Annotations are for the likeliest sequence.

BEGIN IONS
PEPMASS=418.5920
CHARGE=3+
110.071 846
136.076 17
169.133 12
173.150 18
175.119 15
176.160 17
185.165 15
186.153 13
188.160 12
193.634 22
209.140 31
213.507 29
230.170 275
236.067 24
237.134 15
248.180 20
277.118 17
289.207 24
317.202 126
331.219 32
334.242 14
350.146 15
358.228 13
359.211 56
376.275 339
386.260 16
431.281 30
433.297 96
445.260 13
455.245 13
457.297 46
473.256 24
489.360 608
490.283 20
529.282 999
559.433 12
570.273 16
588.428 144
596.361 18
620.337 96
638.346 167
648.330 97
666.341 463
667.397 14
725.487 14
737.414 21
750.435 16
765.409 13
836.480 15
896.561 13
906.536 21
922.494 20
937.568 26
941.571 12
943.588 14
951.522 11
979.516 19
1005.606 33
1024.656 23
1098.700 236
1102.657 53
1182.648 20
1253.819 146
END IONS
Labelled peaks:
mz,ion
376.275,y1+
489.360,y2+
588.428,y3+
725.487,y4+
937.568,y6+
317.202,b1+
529.282,b3+
666.341,b4+
765.409,b5+
648.330,b4-H2O+
289.207,a1+
386.260,a2+
638.346,a4+
737.414,a5+
209.140,HV-CO internal
237.134,HV internal
350.146,PDH internal
110.071,imm H
230.170,cleaved tag
Best candidate: [+229.1629]-SPDHVLK[+229.1629] (0.95)
Share of listed intensity explained: 75%
Measured neutral mass: 1252.754 Da
Order taken from the database: P2-D3

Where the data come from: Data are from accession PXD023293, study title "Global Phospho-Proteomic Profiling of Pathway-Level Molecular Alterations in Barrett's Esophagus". The analysed material came from Homo sapiens. Conditions of this sample: material: esophageal biopsy; multiplexed: Barrett's esophagus, paired adjacent normal and non-Barrett's control biopsies. The digestion used trypsin. Mass spectrometer used: Q Exactive HF-X. These are deconvoluted peaks, so an ion of higher charge, the precursor included, can appear at its 1+ m/z.